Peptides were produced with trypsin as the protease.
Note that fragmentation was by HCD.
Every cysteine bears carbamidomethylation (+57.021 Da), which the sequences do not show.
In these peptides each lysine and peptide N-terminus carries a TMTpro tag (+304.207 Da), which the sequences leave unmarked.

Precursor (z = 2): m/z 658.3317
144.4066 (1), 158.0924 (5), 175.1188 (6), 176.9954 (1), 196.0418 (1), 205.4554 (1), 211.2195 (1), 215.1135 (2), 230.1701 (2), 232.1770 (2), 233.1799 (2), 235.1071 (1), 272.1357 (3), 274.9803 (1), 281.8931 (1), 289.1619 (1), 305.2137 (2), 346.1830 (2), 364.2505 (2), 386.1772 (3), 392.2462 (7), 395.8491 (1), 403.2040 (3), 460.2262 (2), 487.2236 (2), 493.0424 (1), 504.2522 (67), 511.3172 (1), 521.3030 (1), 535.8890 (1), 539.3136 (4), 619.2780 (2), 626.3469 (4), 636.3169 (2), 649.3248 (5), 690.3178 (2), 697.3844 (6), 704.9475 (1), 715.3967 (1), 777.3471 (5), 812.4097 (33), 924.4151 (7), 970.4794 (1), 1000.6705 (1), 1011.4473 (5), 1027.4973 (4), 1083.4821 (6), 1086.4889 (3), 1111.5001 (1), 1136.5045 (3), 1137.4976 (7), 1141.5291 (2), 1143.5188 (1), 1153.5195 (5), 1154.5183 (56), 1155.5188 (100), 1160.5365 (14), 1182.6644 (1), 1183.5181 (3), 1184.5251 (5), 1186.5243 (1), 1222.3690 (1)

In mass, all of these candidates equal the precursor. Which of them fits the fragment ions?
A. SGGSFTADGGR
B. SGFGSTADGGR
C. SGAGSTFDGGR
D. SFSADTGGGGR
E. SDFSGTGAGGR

SFSADTGGGGR, candidate D.

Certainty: very high, 99%
Explained peaks: 158.0924 (y1-NH3); 175.1188 (y1); 215.1135 (y2-NH3); 235.1071 (internal FS); 272.1357 (y3-NH3); 289.1619 (y3); 305.2137 (cleaved tag); 346.1830 (y4); 364.2505 (a1); 386.1772 (y5-NH3); 392.2462 (b1); 403.2040 (y5); 487.2236 (y6-NH3); 504.2522 (y6); 511.3172 (a2); 521.3030 (b2-H2O); 539.3136 (b2); 619.2780 (y7); 626.3469 (b3); 649.3248 (p-H2O²⁺); 690.3178 (y8); 697.3844 (b4); 777.3471 (y9); 812.4097 (b5); 924.4151 (y10); 970.4794 (b7); 1027.4973 (b8)